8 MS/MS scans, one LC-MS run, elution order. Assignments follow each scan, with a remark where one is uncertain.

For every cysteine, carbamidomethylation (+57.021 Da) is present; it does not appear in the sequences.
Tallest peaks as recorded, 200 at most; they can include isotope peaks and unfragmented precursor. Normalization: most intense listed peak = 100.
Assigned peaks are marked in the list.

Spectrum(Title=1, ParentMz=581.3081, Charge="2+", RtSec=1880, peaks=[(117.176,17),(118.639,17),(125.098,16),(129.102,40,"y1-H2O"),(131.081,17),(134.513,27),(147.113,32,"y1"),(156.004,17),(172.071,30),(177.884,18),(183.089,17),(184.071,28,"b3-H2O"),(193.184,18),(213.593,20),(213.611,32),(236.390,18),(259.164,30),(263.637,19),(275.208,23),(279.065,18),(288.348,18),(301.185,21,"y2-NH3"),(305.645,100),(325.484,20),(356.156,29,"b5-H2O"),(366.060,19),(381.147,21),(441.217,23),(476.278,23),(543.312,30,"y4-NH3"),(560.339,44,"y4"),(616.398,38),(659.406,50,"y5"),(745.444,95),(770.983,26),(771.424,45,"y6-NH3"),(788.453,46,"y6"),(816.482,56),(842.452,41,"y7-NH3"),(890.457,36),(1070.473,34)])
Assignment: GSGTAEVELK(carb)K
Confidence in the match: unlikely, 30%

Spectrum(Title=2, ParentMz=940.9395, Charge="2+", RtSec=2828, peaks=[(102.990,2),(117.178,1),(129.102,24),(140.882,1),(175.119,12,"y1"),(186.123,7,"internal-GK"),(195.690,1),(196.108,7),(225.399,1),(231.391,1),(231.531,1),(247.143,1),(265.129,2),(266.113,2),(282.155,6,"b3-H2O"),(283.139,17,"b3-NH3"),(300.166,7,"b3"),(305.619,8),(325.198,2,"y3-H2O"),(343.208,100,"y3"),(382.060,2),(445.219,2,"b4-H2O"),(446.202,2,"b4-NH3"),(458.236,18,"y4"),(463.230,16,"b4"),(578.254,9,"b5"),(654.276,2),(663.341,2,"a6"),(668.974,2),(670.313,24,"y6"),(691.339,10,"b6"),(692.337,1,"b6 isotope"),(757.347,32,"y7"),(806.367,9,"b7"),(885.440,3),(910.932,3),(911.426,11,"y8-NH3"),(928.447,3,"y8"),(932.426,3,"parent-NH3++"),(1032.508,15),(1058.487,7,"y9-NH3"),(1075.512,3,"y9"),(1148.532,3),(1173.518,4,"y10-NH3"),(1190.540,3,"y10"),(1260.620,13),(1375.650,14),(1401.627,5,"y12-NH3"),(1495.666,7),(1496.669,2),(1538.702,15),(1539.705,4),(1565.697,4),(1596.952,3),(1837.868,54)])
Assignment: NGKYDLDFK(carb)SPDDPAR
Confidence in the match: probable, 90%
Mods: carbamylation on K9
Precursor error: -3.0 ppm
Backbone bonds with an ion: 11 of 15
Taxon: Mus musculus
Residues whose order the peaks leave open: N1-K3, P11-D12, P14-A15

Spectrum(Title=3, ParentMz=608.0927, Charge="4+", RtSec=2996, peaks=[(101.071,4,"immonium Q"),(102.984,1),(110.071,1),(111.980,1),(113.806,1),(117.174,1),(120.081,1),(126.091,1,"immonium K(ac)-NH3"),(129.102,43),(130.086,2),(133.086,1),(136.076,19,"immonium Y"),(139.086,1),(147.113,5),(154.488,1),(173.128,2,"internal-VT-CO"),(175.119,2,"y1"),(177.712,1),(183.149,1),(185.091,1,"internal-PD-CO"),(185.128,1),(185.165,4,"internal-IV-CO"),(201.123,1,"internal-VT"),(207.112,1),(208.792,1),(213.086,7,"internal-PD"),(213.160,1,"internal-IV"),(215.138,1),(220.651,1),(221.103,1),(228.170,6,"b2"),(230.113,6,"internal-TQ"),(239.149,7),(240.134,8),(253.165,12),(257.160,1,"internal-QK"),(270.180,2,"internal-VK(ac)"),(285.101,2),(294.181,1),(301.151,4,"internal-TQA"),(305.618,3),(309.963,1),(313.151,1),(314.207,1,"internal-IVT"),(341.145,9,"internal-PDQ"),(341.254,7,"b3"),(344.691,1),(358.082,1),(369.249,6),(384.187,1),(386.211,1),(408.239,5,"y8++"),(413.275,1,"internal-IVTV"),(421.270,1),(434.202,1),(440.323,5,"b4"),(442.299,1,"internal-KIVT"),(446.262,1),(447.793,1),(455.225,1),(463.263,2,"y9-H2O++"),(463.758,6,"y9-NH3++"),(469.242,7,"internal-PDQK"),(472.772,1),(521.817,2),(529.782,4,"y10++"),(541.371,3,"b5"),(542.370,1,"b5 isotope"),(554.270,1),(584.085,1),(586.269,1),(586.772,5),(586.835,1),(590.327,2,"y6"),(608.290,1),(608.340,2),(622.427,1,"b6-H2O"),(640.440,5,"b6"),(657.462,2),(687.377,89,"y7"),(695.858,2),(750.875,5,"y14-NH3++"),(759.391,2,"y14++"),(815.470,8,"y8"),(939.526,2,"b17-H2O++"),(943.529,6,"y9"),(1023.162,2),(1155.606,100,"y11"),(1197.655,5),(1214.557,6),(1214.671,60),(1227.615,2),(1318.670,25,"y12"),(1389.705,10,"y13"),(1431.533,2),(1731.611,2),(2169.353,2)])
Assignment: VKIVTVK(ac)TQAYPDQKPGTSGLR with an M+1 precursor
Confidence in the match: confident, 99%
Mods: acetylation on K7
Backbone bonds with an ion: 15 of 21
Taxon: Mus musculus
Residues whose order the peaks leave open: V1-K2, K7-T8, G17-L21

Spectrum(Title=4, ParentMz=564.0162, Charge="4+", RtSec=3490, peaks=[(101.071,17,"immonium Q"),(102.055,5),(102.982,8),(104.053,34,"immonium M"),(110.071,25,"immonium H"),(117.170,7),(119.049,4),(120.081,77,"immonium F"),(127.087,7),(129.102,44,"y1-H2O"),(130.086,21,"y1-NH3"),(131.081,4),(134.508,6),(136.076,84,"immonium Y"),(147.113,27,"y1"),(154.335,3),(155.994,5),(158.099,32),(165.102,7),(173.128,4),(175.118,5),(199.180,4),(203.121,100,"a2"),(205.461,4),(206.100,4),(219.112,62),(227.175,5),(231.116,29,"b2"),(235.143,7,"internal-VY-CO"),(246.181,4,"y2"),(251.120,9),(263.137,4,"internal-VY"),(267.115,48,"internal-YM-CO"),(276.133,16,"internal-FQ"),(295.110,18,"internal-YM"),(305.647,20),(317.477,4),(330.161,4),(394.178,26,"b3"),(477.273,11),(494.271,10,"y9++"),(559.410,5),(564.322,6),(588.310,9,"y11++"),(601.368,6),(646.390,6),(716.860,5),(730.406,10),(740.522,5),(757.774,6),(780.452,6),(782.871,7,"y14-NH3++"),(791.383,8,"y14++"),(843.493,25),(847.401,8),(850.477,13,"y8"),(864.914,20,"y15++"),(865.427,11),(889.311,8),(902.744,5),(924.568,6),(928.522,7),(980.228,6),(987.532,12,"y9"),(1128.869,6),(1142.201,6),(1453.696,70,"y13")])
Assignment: MVYMFQYDSTHGKFNGTVK
Confidence in the match: confident, 99%
Mods: none
Precursor error: -1.7 ppm
Backbone bonds with an ion: 10 of 18
Cleavage: one end was not made by the enzyme
Residues whose order the peaks leave open: M1-V2, Y7-D8, S9-T10, G12-T17

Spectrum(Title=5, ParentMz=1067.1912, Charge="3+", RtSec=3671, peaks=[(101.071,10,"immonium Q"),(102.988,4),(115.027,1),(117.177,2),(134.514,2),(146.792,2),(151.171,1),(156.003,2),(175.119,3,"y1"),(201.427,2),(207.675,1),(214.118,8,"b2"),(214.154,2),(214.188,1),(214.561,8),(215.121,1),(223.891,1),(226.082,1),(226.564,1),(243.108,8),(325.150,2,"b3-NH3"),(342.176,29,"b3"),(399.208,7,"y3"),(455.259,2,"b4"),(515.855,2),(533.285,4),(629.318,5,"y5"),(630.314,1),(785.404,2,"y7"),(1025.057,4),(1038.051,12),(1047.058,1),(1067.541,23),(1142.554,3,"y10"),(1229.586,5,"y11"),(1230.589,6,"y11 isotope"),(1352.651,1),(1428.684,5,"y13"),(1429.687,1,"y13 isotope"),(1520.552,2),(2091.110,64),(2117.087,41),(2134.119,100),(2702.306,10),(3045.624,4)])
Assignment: VNQIGSVTESIQACK(ac)LAQSNGWGVMVSHR with an M+1 precursor
Confidence in the match: possible, 50%
Next best: VNQIGSVTESLQACK(ac)LAQSNGWGVMVSHR with an M+1 precursor (unlikely, 30%); VNQIGSVTESLQ(deam)ACK(ac)LAQSNGWGVMVSHR (unlikely, 5%)

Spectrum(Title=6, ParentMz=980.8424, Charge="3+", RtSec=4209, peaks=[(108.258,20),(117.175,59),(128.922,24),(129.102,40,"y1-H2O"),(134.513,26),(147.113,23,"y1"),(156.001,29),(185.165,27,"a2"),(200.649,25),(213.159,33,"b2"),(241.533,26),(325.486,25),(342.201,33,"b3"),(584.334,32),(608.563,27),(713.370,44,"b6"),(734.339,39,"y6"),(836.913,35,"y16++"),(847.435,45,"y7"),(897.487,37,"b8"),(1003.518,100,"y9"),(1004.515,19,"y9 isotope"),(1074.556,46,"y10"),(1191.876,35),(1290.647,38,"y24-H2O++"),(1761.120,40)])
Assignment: VLEEELLALK(ac)SPSAEDVAGVLESYHAK with an M+1 precursor
Confidence in the match: probable, 90%
Mods: acetylation on K10
Backbone bonds with an ion: 10 of 26
Taxon: Mus musculus
Residues whose order the peaks leave open: V1-L2, E4-L6, L7-A8, L9-S11, P12-V17, G19-V20, E22-A26

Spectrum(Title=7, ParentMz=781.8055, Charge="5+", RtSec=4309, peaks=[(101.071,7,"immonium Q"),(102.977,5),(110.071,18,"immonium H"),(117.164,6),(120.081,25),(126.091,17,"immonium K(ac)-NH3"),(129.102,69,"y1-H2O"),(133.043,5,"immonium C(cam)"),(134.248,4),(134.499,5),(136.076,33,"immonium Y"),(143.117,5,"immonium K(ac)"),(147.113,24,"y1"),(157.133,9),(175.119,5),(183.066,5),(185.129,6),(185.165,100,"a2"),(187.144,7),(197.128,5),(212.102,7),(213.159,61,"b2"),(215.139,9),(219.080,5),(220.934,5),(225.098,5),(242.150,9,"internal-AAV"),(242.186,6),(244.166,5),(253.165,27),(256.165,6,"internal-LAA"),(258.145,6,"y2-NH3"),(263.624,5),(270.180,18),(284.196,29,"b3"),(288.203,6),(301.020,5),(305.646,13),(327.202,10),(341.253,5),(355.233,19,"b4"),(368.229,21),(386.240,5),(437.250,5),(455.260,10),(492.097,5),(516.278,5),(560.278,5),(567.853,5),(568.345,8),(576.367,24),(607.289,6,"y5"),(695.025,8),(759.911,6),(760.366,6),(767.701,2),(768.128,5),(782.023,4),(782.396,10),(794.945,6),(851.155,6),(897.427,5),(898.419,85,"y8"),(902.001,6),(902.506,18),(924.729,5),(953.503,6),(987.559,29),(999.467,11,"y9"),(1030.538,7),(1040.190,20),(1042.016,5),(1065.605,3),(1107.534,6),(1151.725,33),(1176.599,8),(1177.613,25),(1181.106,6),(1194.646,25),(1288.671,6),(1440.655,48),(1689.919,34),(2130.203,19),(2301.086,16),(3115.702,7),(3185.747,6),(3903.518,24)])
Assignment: VLAAVYK(ac)ALSDHHVYLEGTLLKPNMVTPGHACTQK with an M+1 precursor
Confidence in the match: possible, 50%
Next best: VLAAVYKALSDHHVYLEGTLLK(ac)PNMVTPGHACTQK with an M+1 precursor (unlikely, 20%); VLAAVYK(ac)ALSDHHVYLEGTLLKPN(deam)MVTPGHACTQK (unlikely, 20%)

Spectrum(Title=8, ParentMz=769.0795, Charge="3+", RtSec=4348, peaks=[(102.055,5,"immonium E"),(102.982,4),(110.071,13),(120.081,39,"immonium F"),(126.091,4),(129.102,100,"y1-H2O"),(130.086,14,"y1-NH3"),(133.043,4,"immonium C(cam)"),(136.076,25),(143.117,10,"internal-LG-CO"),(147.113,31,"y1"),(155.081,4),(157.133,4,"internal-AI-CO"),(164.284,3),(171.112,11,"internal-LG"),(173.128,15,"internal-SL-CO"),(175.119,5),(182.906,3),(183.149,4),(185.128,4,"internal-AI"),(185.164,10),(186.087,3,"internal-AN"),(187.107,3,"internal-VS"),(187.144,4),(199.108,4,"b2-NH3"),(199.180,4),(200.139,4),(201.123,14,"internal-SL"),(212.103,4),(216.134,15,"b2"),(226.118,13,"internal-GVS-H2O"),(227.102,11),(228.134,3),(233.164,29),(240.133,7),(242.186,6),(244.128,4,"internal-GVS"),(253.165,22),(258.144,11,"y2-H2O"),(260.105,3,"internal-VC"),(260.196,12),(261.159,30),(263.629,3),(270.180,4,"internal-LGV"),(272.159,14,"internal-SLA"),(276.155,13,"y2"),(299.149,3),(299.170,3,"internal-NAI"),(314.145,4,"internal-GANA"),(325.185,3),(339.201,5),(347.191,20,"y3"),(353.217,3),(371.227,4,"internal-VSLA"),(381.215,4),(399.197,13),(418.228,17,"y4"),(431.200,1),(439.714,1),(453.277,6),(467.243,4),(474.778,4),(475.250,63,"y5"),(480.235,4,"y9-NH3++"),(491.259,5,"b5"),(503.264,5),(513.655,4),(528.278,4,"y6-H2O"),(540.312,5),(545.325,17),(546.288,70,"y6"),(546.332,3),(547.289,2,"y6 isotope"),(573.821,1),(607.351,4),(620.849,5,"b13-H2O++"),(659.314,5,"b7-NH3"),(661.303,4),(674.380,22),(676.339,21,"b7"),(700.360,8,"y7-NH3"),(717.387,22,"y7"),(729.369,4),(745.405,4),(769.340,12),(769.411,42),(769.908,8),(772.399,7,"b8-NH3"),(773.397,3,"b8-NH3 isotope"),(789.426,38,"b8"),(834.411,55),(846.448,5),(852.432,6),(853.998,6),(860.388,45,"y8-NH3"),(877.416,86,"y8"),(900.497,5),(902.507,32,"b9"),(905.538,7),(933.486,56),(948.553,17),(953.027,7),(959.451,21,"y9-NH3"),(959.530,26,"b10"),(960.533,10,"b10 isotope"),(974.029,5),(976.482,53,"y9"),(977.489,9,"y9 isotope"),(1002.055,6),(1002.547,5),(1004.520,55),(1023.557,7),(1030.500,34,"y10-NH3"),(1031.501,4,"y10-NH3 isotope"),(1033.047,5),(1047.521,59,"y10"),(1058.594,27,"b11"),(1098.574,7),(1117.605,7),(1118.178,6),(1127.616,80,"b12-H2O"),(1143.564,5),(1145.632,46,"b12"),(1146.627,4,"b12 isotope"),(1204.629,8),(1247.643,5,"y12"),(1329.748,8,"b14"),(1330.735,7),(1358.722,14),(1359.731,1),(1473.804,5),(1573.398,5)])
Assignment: SKFGANAILGVSLAVCK(carb)AGAAEK
Confidence in the match: probable, 90%
Mods: carbamylation on K17
Precursor error: -4.0 ppm
Backbone bonds with an ion: 18 of 22
Taxon: Mus musculus
Residues whose order the peaks leave open: S1-K2, F3-A5, N6-A7

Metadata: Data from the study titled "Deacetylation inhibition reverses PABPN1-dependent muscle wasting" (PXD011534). Organism of origin: Mus musculus. Muscle protein reduced (DTT), alkylated (IAA), trypsin-digested; acetyl-lysine peptides enriched with PTMScan immunoaffinity beads, C18 cleanup; one-hour gradient on Q Exactive HF, technical duplicates. The sample: genotype: PABPN1 knockdown (shRNA); extract: acetyl-lysine peptide enrichment. The protein sample was treated with trypsin for digestion.